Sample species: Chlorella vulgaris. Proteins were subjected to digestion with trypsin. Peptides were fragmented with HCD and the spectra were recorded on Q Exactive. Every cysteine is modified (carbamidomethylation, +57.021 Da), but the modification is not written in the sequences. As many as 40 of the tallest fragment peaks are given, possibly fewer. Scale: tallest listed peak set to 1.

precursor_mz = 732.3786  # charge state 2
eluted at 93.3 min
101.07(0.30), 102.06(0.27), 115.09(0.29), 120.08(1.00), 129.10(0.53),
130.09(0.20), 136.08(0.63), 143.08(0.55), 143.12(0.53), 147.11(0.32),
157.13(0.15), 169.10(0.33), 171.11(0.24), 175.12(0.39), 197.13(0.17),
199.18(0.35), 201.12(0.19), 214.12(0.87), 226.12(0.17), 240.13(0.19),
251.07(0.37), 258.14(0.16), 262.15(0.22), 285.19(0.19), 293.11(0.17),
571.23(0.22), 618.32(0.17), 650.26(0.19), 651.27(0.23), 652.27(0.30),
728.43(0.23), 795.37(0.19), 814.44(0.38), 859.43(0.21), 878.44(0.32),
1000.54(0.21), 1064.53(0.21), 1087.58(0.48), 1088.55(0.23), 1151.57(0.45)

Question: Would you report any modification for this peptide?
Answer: Yes, it has oxidation on M9.

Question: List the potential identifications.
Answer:
#1 AAAVSSVLM[Oxidation]NLESR	99%

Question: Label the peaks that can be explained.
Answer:
b3	214.12
b2	143.08
y10-CH4SO	1087.58
y10	1151.57
y1	175.12
y7-CH4SO	814.44
y7	878.44
a2	115.09
E immonium	102.06
y2	262.15
y9	1064.53
y9-CH4SO	1000.54
int(AVS-H2O)	240.13
y5	618.32
int(AVS)	258.14